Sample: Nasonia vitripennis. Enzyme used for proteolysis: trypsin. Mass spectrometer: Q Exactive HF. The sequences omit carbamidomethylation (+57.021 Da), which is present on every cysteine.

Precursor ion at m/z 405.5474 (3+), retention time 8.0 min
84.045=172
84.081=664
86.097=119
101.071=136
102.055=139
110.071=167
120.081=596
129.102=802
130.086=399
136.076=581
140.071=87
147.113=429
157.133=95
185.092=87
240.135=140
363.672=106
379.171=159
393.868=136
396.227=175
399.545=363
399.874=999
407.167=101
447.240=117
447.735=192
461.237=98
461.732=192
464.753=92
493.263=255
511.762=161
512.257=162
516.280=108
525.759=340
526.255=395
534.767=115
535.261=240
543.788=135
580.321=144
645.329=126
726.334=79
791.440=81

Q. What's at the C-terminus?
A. K = lysine.

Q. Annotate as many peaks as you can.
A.
* 147.11 = y1+
* 791.44 = y6+
* 396.23 = y6++
* 464.75 = y7++
* 493.26 = y8++
* 543.79 = y9++
* 534.77 = b9++
* 129.10 = y1-H2O+
* 130.09 = y1-NH3+
* 407.17 = b4-NH3+
* 726.33 = b6-NH3+
* 363.67 = b6-NH3++
* 461.24 = b8-H2O++
* 461.73 = b8-NH3++
* 525.76 = b9-H2O++
* 526.26 = b9-NH3++
* 101.07 = a1+
* 399.55 = prec-H2O+++
* 399.87 = prec-NH3+++
* 84.05 = E-H2O immonium
* 84.08 = K-NH3 immonium
* 102.06 = E immonium
* 110.07 = H immonium
* 136.08 = Y immonium

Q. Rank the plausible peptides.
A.
  QTGHYRPVEK | firm

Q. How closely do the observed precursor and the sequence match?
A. By calculation the m/z is 405.5474, which means an error of 0.0 ppm.

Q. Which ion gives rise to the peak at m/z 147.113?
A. Peak m/z 147.113 -> y1+: the last residue (K), charge 1+.

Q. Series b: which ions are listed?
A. b9.